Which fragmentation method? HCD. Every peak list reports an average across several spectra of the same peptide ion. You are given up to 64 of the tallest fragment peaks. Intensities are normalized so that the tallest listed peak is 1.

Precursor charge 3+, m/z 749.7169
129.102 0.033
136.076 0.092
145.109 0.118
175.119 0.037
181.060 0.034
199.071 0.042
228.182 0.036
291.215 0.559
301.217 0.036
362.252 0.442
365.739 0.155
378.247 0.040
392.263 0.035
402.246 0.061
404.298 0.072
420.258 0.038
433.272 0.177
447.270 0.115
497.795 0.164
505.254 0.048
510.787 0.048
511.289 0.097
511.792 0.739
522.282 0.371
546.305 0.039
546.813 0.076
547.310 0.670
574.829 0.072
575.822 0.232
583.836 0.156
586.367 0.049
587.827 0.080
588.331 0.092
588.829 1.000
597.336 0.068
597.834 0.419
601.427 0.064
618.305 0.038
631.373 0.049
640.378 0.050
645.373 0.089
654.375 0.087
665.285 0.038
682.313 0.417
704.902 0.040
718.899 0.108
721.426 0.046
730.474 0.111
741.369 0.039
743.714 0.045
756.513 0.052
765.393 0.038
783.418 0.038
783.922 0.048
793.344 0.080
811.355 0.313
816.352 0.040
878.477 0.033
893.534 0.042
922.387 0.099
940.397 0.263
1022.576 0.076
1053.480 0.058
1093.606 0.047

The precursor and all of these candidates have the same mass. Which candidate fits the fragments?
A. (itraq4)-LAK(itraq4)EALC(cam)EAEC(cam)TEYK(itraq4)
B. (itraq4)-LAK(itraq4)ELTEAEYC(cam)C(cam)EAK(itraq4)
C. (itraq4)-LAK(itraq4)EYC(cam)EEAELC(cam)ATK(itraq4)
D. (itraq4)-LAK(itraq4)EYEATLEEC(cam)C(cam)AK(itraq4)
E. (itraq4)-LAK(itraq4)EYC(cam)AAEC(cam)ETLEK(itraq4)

D. b and y ions matched in the spectrum: 5 for A, 8 for B, 8 for C, 21 for D and 8 for E.

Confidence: 0.99
Peak assignments: 136.076 [imm. Y], 145.109 [whole tag], 291.215 [y1], 301.217 [b3 2+], 362.252 [y2], 365.739 [b4 2+], 402.246 [internal-K(itraq4)E], 447.270 [b5 2+], 505.254 [y3-NH3], 511.792 [b6 2+], 522.282 [y3], 547.310 [b7 2+], 588.829 [b8-H2O 2+], 597.834 [b8 2+], 601.427 [b3], 645.373 [b9-H2O 2+], 654.375 [b9 2+], 665.285 [y4-NH3], 682.313 [y4], 718.899 [b10 2+], 730.474 [b4], 743.714 [precursor-H2O 3+], 783.418 [b11 2+], 783.922 [b11 2+ isotope], 793.344 [y5-H2O], 811.355 [y5], 893.534 [b5], 922.387 [y6-H2O], 940.397 [y6], 1022.576 [b6], 1053.480 [y7], 1093.606 [b7]